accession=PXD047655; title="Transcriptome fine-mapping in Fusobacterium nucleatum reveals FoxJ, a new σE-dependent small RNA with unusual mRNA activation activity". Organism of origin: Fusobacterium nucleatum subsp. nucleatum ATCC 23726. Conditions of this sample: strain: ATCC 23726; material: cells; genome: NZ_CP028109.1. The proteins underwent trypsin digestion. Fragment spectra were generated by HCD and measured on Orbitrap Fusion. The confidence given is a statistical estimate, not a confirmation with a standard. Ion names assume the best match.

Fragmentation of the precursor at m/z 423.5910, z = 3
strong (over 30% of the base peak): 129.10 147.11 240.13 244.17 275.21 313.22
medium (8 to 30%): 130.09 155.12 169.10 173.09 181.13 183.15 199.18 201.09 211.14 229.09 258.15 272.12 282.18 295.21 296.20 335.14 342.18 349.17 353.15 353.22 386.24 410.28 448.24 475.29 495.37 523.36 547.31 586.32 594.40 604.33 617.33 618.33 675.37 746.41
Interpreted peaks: 147.11 = y1 +K, 275.21 = y2 +K, 475.29 = y4 +AE, 604.33 = y5 +E, 675.37 = y6 +A, 746.41 = y7 +A, 313.22 = b3 +KLA, 410.28 = b4 +P, 523.36 = b5 +L, 594.40 = b6 +A, 129.10 = y1-H2O, 130.09 = y1-NH3, 386.24 = y3-H2O, 586.32 = y5-H2O, 295.21 = b3-H2O, 296.20 = b3-NH3, 495.37 = a5, 272.12 = internal-AAE, 282.18 = internal-LAP, 353.22 = internal-APLA
Sequence: KLAPLAAEAEKK (confident)
Precursor error: +0.9 ppm | Share of listed intensity explained: 59% | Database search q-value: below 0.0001 | Protein: Aminotransferase (aspC, D5RCE4) | Measured neutral mass: 1267.751 Da | Order not fixed by the main ion series: K1-A3, A9-E10